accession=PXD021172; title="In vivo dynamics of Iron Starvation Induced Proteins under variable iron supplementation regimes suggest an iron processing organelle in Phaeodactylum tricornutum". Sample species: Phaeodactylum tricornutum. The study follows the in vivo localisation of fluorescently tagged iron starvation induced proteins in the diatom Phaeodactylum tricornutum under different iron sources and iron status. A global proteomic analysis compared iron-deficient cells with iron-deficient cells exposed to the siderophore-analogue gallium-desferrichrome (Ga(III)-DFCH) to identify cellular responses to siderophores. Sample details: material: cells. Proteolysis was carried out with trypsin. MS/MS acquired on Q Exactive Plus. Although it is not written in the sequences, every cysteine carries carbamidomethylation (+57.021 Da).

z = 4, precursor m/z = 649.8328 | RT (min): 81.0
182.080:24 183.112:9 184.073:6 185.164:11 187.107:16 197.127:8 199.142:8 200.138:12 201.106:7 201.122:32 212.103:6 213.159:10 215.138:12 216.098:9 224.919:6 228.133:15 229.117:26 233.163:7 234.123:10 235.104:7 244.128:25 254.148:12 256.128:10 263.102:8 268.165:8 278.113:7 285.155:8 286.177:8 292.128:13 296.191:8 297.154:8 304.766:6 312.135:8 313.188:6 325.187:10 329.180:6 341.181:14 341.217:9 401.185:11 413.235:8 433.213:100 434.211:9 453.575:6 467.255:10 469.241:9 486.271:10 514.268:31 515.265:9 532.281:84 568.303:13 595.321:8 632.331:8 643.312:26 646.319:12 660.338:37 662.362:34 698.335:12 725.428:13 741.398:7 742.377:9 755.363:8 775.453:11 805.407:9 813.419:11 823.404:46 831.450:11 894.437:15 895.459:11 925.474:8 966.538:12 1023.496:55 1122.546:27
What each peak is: y4 = 433.213 | y5 = 532.281 | y6 = 660.338 | y7 = 823.404 | y8 = 894.437 | y10 = 1122.546 | b2 = 199.142 | b3 = 313.188 | y5-18 = 514.268 | y6-17 = 643.312 | b5-18 = 467.255 | b6-18 = 568.303 | internal-TV-18 = 183.112 | internal-LV-28 = 185.164 | internal-QV-28 = 200.138 | internal-TV = 201.122 | internal-LV = 213.159 | internal-NT = 216.098 | internal-QV = 228.133 | internal-VE = 229.117 | internal-AY = 235.104 | internal-TAL-18 = 268.165 | internal-QVG = 285.155 | internal-TAL = 286.177 | internal-YQ = 292.128 | internal-PMTA = 401.185 | internal-ALVE = 413.235
Candidate peptides: {"VVNTATVEFPMTALVEAYQVGNSR": 0.90}
Molecular formula: C114H182N30O37S; Precursor error: +0.7 ppm; Bonds covered: 8 of 23; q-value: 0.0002; Taxon: Phaeodactylum tricornutum; Measured neutral mass: 2595.302 Da; Order not fixed by the main ion series: T4-L14, V15-E16, G21-R24